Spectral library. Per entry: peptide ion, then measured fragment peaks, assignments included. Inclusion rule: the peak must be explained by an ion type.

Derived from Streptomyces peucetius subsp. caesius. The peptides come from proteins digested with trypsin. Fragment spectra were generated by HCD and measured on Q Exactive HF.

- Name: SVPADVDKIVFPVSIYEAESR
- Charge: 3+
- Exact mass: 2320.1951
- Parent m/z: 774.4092
mz,height,Ion
954.454,100,y8
754.338,78,y6
1150.578,70,y10
262.152,37,y2
169.134,36,VP-28 internal
284.124,34,PAD internal
462.231,32,y4
591.272,28,y5
1297.649,26,y11
498.221,24,PADVD internal
867.418,24,y7
169.097,23,b2-18
626.317,22,PADVDK internal
197.129,21,VP internal
1053.518,20,y9
175.119,19,y1
284.160,17,b3
1396.699,17,y12
266.151,16,b3-18
383.195,16,VPAD internal
187.108,13,b2
1171.630,11,b11
355.197,11,b4
245.128,10,y2-17
1024.561,10,b10
575.789,9,y10(2+)
Probability correct: 0.99

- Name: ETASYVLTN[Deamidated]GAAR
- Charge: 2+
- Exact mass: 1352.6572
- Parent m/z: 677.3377
mz,height,Ion
374.215,100,y4
703.375,80,y7
802.441,57,y8
590.289,49,y6
136.076,42,Y immonium
175.119,41,y1
489.244,40,y5
213.087,28,b2-18
965.510,24,y9
284.125,17,b3-18
1052.537,17,y10
371.158,15,b4-18
231.098,10,b2
1123.590,8,y11
534.225,8,b5-18
203.104,8,a2
157.109,7,y1-18
158.093,6,y1-17
112.088,6,R-17 immonium
317.193,6,y3
251.104,6,SY internal
Probability correct: 0.99